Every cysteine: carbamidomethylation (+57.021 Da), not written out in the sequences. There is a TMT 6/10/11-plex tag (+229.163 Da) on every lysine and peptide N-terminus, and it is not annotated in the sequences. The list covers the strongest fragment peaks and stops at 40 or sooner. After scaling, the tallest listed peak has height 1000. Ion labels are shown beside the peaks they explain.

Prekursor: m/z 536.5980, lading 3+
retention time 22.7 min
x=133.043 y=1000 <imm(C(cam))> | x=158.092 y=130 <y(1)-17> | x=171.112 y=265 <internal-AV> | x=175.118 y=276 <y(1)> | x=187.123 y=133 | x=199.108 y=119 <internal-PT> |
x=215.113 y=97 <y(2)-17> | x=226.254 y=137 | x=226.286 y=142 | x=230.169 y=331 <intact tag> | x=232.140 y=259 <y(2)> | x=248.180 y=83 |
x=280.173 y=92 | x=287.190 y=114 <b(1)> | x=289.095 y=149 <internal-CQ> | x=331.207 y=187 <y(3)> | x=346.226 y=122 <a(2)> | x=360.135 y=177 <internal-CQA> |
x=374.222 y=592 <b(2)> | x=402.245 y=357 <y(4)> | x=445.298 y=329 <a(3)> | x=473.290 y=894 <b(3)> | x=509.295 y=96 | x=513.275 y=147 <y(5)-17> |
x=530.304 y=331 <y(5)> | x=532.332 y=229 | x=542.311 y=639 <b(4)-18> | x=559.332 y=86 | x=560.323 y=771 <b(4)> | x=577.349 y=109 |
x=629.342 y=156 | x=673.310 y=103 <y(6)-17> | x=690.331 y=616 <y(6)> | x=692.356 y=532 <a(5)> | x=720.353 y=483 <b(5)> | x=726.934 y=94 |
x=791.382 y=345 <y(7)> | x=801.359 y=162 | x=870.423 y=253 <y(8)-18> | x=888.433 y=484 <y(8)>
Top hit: GSVSCPTCQAVGR, secure, 99%
Formula: C61[13C]4H111N20[15N]O22S2 | Monoisotopic mass: 1606.7759 Da | Precursor error: -2.3 ppm | Explained intensity: 87% | Cleavages seen: 12 of 12 | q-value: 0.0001 | Protein match: Zinc finger protein 512 (ZNF512, Q96ME7) | Organism: Homo sapiens | Observed mass: 1606.772 Da

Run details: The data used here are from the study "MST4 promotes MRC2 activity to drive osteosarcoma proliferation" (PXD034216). The material is from Homo sapiens. Conditions of this sample: strain: SaOS-2; material: osteosarcoma cells; tmt mix: MST4 overexpression and empty vector control, three replicates each. The peptides result from digestion with trypsin. The mass spectrometer used was Orbitrap Fusion, with HCD as the fragmentation method.